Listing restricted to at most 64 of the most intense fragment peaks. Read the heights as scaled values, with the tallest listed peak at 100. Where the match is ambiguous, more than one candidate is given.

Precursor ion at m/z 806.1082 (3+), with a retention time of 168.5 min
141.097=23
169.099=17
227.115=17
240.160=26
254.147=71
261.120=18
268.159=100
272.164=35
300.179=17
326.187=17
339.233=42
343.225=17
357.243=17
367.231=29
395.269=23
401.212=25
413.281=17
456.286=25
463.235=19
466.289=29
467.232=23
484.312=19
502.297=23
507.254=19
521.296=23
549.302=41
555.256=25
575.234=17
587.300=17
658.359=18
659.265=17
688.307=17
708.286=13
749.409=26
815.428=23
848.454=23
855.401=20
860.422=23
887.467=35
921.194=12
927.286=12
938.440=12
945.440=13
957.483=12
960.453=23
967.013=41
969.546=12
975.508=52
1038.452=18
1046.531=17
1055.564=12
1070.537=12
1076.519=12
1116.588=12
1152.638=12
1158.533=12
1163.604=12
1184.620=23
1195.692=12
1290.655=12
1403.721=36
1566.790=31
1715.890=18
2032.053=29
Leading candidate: LASLVPAVVYGGDKAPESISMLAK (confidence 90%)
Mods: none; Chemical formula: C109H182N26O33S; Intensity explained: 29%; Bonds covered: 9 of 23; Precursor neutral mass: 2415.303 Da
Assigned peaks: 549.30 = y_5; 749.41 = y_7; 975.51 = y_9; 1403.72 = y_14; 1566.79 = y_15; 967.01 = y_19^2; 2032.05 = y_20; 1116.59 = y_22^2; 272.16 = b_3; 484.31 = b_5; 254.15 = b_3-H2O; 367.23 = b_4-H2O

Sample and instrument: The sample: organism: marine sediment microbial community; material: marine sediment proteome. The peptides come from proteins digested with trypsin. Acquisition was done on TripleTOF 5600.